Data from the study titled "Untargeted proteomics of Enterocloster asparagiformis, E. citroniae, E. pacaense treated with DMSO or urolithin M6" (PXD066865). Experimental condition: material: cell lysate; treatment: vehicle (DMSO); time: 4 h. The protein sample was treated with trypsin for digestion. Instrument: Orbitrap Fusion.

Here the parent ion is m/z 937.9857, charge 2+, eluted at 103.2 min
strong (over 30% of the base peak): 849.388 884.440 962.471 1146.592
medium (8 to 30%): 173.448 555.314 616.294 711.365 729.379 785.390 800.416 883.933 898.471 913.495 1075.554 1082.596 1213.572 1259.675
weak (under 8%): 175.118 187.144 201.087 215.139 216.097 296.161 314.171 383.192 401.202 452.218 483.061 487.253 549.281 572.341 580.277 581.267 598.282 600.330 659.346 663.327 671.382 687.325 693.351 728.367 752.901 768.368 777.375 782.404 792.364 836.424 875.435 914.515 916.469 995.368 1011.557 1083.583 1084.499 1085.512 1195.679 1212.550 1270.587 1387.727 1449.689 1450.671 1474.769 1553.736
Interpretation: EALSSQIAIIGENM(+15.99)NIR
How sure: 99%
Modifications: oxidation on M14; Molecular formula: C78H135N23O28S; Theoretical neutral mass: 1873.9568 Da; Precursor error: +0.0 ppm; Explained intensity: 57%; Cleavages seen: 13 of 16; Protein: Elongation factor Ts (tsf, C0D9G5); Location: 128-144; Neutral mass: 1873.957 Da
Fragment annotation: {"y1": 175.118, "b2": 201.087, "int SQ": 216.097, "b3-H2O": 296.161, "b3": 314.171, "b4-H2O": 383.192, "b4": 401.202, "y4": 549.281, "b6-H2O": 598.282, "b6": 616.294, "y5": 663.327, "b7-H2O": 711.365, "y6-CH4SO": 728.367, "b7": 729.379, "b8-H2O": 782.404, "y7-CH4SO": 785.390, "y6": 792.364, "b8": 800.416, "y7": 849.388, "y8-CH4SO": 898.471, "b9": 913.495, "y8": 962.471, "y9-CH4SO": 1011.557, "y9": 1075.554, "y10-CH4SO": 1082.596, "y10": 1146.592, "y11-CH4SO": 1195.679, "y11": 1259.675, "y12": 1387.727, "y13": 1474.769}